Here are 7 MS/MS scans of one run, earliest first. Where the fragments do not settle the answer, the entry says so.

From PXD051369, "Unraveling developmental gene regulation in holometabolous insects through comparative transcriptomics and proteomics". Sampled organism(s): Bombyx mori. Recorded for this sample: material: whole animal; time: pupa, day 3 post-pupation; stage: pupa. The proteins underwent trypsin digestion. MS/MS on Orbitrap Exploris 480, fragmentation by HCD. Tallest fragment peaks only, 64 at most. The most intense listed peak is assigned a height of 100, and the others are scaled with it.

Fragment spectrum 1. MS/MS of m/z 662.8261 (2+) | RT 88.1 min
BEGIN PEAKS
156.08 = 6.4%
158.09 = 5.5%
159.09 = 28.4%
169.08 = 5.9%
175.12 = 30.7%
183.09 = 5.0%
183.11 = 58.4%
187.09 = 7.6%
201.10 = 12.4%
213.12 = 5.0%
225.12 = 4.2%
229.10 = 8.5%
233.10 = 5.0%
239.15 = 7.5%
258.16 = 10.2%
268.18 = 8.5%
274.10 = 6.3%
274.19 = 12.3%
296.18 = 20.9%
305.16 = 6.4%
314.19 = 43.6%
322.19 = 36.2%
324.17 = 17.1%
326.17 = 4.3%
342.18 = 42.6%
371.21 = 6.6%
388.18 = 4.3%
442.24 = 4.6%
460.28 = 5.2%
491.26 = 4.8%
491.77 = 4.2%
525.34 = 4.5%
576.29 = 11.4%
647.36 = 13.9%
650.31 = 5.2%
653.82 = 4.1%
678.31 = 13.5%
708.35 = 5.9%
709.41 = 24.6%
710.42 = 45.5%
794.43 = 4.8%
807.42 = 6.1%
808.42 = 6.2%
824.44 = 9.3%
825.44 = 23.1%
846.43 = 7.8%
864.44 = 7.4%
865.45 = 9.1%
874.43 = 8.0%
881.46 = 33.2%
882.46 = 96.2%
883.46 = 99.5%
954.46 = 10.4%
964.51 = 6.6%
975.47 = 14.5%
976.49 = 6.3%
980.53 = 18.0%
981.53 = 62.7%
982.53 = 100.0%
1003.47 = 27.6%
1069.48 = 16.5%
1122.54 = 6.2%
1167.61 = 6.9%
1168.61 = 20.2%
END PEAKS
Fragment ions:
m/z 158.09: y(1)-NH3
m/z 175.12: y(1)
m/z 239.15: b(2)-NH3
m/z 305.16: y(2)-NH3
m/z 322.19: y(2)
m/z 371.21: b(3)
m/z 388.18: b(6)^2
m/z 647.36: y(5)
m/z 650.31: a(5)
m/z 653.82: precursor-H2O^2
m/z 678.31: b(5)
m/z 794.43: y(6)
m/z 846.43: a(7)
m/z 874.43: b(7)
m/z 954.46: y(7)
m/z 1003.47: b(8)
m/z 1069.48: y(8)
Rank 1: VRDC[Carbamidomethyl]FPVEFR
Reliability: near certain, 99%
Precursor mass error: -1.3 ppm
Explained intensity: 18%
Backbone bonds with an ion: 8 of 9
Neutral mass: 1323.638 Da

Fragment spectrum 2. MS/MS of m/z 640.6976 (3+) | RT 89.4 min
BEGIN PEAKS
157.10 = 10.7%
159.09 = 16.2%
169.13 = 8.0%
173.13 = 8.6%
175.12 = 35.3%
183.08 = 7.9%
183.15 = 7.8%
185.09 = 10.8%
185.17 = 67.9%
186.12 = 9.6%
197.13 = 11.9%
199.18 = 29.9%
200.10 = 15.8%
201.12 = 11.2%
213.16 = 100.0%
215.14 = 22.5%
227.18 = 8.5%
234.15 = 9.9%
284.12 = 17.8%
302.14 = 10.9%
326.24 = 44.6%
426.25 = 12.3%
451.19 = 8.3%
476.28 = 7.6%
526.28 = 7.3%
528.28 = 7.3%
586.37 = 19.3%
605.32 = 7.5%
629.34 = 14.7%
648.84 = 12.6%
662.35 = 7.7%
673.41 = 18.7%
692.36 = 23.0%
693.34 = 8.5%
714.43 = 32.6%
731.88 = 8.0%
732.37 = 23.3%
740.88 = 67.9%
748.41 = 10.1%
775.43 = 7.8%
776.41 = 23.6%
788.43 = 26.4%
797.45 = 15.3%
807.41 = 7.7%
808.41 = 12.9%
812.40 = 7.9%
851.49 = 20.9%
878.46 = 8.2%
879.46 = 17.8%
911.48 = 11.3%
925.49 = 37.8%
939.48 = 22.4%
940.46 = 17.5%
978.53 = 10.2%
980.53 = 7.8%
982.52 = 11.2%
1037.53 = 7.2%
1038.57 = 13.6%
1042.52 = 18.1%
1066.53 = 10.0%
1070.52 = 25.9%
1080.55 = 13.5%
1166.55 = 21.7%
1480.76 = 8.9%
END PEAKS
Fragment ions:
m/z 157.10: internal PS-CO
m/z 173.13: internal SI-CO
m/z 175.12: y(1)
m/z 185.09: internal PS
m/z 185.17: a(2)
m/z 199.18: internal LI-CO
m/z 201.12: internal SI
m/z 213.16: b(2)
m/z 227.18: internal LI
m/z 326.24: b(3)
m/z 586.37: y(5)
m/z 605.32: y(11)^2
m/z 648.84: y(12)^2
m/z 673.41: y(6)
m/z 692.36: y(13)^2
m/z 731.88: y(14)-H2O^2
m/z 732.37: y(14)-NH3^2
m/z 740.88: y(14)^2
m/z 788.43: y(7)
m/z 925.49: y(8)
m/z 1038.57: y(9)
m/z 1480.76: y(14)
Rank 1: LVLIPSSGNLHDSIQGIR picked at isotope +1
Reliability: near certain, 99%
Explained intensity: 52%
Backbone bonds with an ion: 12 of 17
Neutral mass: 1919.071 Da (M+1 peak)

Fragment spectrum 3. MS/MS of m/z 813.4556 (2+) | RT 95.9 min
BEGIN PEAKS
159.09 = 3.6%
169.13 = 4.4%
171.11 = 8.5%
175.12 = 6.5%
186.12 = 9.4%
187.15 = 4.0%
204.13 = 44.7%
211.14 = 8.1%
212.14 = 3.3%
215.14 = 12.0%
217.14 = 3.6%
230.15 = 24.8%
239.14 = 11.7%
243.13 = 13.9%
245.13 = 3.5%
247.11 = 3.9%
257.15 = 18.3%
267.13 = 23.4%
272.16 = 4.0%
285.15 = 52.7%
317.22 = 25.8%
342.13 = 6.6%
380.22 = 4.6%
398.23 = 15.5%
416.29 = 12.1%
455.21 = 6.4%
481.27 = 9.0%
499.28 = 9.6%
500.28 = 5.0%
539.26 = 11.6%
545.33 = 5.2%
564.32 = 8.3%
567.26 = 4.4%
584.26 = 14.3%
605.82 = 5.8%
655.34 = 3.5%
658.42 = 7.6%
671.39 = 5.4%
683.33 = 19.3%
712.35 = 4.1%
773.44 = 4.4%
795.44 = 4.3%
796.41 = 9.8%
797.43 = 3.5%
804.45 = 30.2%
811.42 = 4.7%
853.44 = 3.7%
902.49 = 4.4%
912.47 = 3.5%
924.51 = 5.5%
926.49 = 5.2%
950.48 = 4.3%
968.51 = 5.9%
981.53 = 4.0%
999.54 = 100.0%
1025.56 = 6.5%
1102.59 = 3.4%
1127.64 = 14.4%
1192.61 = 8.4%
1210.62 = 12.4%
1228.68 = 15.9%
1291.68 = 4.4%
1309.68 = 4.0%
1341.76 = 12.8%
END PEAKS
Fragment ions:
m/z 171.11: internal LG
m/z 186.12: y(2)-H2O
m/z 187.15: internal LT-CO
m/z 204.13: y(2)
m/z 212.14: internal TK-H2O
m/z 215.14: internal LT
m/z 230.15: internal TK
m/z 243.13: internal EL
m/z 257.15: a(2)
m/z 267.13: b(2)-H2O
m/z 285.15: b(2)
m/z 317.22: y(3)
m/z 342.13: internal PED
m/z 380.22: b(3)-H2O
m/z 398.23: b(3)
m/z 416.29: y(4)
m/z 455.21: internal PEDI
m/z 481.27: b(4)-H2O
m/z 499.28: b(4)
m/z 500.28: y(9)^2
m/z 545.33: y(5)
m/z 564.32: y(10)^2
m/z 584.26: internal PEDIE
m/z 605.82: b(10)^2
m/z 658.42: y(6)
m/z 671.39: y(12)^2
m/z 683.33: internal PEDIEV
m/z 773.44: y(7)
m/z 804.45: precursor-H2O^2
m/z 902.49: y(8)
m/z 950.48: b(8)-H2O
m/z 981.53: y(9)-H2O
m/z 999.54: y(9)
m/z 1127.64: y(10)
m/z 1192.61: b(10)-H2O
m/z 1210.62: b(10)
m/z 1228.68: y(11)
m/z 1291.68: b(11)-H2O
m/z 1309.68: b(11)
m/z 1341.76: y(12)
Rank 1: [Acetyl]-LELTKPEDIEVLGK
Reliability: toss-up, 60%
Neutral mass: 1624.897 Da

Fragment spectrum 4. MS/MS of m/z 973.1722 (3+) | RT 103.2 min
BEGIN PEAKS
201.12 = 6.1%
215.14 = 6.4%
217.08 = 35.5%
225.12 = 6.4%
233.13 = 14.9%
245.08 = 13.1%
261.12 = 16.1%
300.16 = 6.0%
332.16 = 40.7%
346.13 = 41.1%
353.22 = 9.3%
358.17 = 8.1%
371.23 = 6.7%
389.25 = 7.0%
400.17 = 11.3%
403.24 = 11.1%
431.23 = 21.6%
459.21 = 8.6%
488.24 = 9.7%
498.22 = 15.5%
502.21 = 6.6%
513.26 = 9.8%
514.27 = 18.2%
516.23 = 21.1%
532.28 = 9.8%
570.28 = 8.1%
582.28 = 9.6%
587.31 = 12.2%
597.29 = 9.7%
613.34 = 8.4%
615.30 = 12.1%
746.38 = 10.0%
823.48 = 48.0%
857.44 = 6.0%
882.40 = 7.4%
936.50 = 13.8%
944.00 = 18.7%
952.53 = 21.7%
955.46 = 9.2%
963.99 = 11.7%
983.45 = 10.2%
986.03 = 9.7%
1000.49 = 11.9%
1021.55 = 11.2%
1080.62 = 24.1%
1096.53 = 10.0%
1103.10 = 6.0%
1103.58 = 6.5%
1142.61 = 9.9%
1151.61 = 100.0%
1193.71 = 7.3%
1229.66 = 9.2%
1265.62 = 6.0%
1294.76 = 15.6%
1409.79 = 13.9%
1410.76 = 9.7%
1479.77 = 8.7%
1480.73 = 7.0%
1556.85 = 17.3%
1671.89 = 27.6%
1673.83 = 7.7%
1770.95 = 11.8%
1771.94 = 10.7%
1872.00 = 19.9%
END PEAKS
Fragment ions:
m/z 201.12: internal VT
m/z 215.14: internal TI
m/z 217.08: b(2)
m/z 233.13: internal PY-CO
m/z 245.08: internal DE
m/z 261.12: internal PY
m/z 300.16: internal ELG
m/z 332.16: internal PYA
m/z 346.13: b(3)
m/z 353.22: internal IKE-H2O
m/z 358.17: internal DEL
m/z 371.23: internal IKE
m/z 389.25: y(3)
m/z 403.24: y(7)-H2O^2
m/z 431.23: internal VPYA
m/z 459.21: b(4)
m/z 488.24: a(5)
m/z 498.22: b(5)-H2O
m/z 516.23: b(5)
m/z 532.28: internal PYAVT
m/z 587.31: a(6)
m/z 597.29: b(6)-H2O
m/z 615.30: b(6)
m/z 823.48: y(7)
m/z 936.50: y(16)^2
m/z 952.53: y(8)
m/z 986.03: y(17)^2
m/z 1021.55: y(18)^2
m/z 1080.62: y(9)
m/z 1103.10: y(19)^2
m/z 1142.61: y(20)-H2O^2
m/z 1151.61: y(20)^2
m/z 1193.71: y(10)
m/z 1229.66: y(22)^2
m/z 1294.76: y(11)
m/z 1409.79: y(12)
m/z 1556.85: y(13)
m/z 1671.89: y(14)
m/z 1770.95: y(15)
m/z 1872.00: y(16)
Rank 1: TDELGVPYAVTVDFDTIKEPHTVTLR picked at isotope +1
Reliability: near certain, 99%
Explained intensity: 76%
Backbone bonds with an ion: 19 of 25
Neutral mass: 2916.495 Da (M+1 peak)

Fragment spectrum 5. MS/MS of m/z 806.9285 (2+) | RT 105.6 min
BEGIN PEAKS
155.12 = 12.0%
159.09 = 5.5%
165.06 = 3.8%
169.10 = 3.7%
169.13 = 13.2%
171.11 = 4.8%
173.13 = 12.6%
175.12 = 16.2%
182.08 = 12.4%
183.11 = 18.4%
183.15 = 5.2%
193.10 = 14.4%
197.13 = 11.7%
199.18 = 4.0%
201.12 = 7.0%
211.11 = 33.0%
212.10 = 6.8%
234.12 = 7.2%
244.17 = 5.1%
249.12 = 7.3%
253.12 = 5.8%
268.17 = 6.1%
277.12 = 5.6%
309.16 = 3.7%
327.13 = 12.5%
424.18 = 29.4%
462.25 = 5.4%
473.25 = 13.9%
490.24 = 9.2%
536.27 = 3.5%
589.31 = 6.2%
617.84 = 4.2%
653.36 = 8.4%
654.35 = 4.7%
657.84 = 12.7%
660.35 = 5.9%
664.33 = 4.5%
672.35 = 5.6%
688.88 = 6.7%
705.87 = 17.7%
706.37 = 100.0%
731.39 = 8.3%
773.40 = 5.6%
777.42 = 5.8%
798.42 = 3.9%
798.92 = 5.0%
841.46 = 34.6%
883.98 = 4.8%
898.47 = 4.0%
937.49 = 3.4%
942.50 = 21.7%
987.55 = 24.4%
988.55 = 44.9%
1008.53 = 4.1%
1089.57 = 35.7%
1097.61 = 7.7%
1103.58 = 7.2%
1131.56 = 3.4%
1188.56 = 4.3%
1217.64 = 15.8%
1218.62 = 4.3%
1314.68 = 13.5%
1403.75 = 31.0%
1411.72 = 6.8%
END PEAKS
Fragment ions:
m/z 173.13: a(2)
m/z 175.12: y(1)
m/z 183.11: b(2)-H2O
m/z 201.12: b(2)
m/z 536.27: y(4)
m/z 657.84: y(11)^2
m/z 664.33: y(5)
m/z 706.37: y(12)^2
m/z 777.42: y(6)
m/z 987.55: y(8)
m/z 988.55: y(8)+i
m/z 1314.68: y(11)
m/z 1411.72: y(12)
Rank 1: TVPPN[Deamidated]DPILQMMVR picked at isotope +1
Reliability: toss-up, 50%
Other contenders: TVPPNDPILQMMVR picked at isotope +2, toss-up, 40%
Neutral mass: 1611.842 Da (M+1 peak)

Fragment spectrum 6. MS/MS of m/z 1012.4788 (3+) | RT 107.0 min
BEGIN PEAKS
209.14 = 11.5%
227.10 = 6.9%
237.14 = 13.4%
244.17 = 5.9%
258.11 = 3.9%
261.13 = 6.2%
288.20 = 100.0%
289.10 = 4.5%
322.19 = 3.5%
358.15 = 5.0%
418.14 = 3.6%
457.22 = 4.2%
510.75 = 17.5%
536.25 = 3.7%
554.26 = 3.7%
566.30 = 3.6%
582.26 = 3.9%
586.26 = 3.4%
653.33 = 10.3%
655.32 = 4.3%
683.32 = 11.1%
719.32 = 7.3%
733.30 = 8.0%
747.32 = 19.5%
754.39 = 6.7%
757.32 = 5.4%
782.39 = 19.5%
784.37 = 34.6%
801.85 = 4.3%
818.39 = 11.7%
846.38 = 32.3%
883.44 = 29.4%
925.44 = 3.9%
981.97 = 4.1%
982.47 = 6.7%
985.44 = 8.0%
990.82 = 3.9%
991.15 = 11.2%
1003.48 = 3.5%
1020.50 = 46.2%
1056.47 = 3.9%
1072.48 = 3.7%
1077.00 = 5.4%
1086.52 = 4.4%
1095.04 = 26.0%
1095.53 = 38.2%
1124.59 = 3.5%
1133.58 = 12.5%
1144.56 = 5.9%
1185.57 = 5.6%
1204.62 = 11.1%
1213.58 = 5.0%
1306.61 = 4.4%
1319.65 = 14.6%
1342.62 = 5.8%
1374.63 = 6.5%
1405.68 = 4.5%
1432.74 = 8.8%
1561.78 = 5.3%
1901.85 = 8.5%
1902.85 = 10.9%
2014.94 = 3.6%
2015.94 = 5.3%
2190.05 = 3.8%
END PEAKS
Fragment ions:
m/z 209.14: internal HV-CO
m/z 227.10: internal PE
m/z 237.14: internal HV
m/z 258.11: internal QE
m/z 261.13: b(2)
m/z 288.20: y(2)
m/z 289.10: internal C[Carbamidomethyl]Q
m/z 322.19: internal AIH
m/z 358.15: internal GYH
m/z 457.22: internal GYHV
m/z 510.75: y(8)^2
m/z 566.30: y(4)
m/z 653.33: y(5)
m/z 683.32: b(6)-CH4SO
m/z 719.32: a(6)
m/z 747.32: b(6)
m/z 757.32: internal PELC[Carbamidomethyl]QE
m/z 782.39: b(7)-CH4SO
m/z 784.37: y(6)
m/z 801.85: b(13)^2
m/z 818.39: a(7)
m/z 846.38: b(7)
m/z 883.44: y(7)
m/z 925.44: y(15)^2
m/z 981.97: y(16)^2
m/z 982.47: y(16)^2+i
m/z 990.82: precursor-CH4SO^3
m/z 991.15: precursor-CH4SO^3+i
m/z 1003.48: y(8)-NH3
m/z 1020.50: y(8)
m/z 1072.48: b(9)
m/z 1086.52: y(18)-NH3^2
m/z 1095.04: y(18)^2
m/z 1133.58: y(9)
m/z 1144.56: y(19)^2
m/z 1185.57: b(10)
m/z 1204.62: y(10)
m/z 1319.65: y(11)
m/z 1432.74: y(12)
m/z 1561.78: y(13)
m/z 1901.85: b(16)
m/z 1902.85: b(16)+i
m/z 2014.94: b(17)
m/z 2015.94: b(17)+i
Rank 1: LM[Oxidation]EGYHVPELC[Carbamidomethyl]QELDAIHVMSYDLR picked at isotope +1
Reliability: near certain, 99%
Explained intensity: 81%
Backbone bonds with an ion: 16 of 24
Neutral mass: 3034.415 Da (M+1 peak)

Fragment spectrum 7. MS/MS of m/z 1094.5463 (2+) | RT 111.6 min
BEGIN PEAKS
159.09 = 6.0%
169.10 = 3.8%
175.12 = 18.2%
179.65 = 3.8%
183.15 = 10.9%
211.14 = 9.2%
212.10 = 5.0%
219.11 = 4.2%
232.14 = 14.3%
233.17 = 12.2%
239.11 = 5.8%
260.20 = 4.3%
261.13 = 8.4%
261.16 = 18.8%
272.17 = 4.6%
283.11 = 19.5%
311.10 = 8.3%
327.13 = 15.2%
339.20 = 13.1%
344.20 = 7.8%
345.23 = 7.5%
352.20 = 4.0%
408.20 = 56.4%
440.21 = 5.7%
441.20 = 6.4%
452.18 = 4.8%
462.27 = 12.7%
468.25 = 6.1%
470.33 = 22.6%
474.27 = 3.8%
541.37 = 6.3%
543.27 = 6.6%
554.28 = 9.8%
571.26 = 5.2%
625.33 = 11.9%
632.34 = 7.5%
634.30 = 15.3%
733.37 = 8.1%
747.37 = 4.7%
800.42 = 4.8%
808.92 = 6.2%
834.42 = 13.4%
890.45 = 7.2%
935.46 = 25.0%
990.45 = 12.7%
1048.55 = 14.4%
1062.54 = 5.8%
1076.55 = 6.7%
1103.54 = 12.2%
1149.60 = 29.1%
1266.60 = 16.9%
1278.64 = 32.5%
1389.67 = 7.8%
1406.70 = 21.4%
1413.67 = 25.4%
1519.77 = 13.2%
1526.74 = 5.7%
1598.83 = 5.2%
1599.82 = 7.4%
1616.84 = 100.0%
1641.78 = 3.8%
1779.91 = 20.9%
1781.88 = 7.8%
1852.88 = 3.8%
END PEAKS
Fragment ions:
m/z 175.12: y(1)
m/z 183.15: internal PL-CO
m/z 211.14: internal PL
m/z 232.14: y(2)
m/z 233.17: a(2)
m/z 261.13: internal LM[Oxidation]
m/z 261.16: b(2)
m/z 339.20: internal PLQ
m/z 344.20: b(3)-CH4SO
m/z 345.23: y(3)
m/z 408.20: b(3)
m/z 468.25: internal PLQE
m/z 474.27: y(4)
m/z 543.27: a(4)
m/z 571.26: b(4)
m/z 634.30: y(5)
m/z 733.37: y(6)
m/z 808.92: y(14)^2
m/z 834.42: y(7)
m/z 890.45: y(15)^2
m/z 935.46: y(8)
m/z 1048.55: y(9)
m/z 1149.60: y(10)
m/z 1278.64: y(11)
m/z 1389.67: y(12)-NH3
m/z 1406.70: y(12)
m/z 1519.77: y(13)
m/z 1598.83: y(14)-H2O
m/z 1599.82: y(14)-NH3
m/z 1616.84: y(14)
m/z 1779.91: y(15)
Rank 1: FLM[Oxidation]YPLQETLTTVC[Carbamidomethyl]EIGR picked at isotope +1
Reliability: near certain, 99%
Explained intensity: 65%
Backbone bonds with an ion: 16 of 17
Neutral mass: 2187.078 Da (M+1 peak)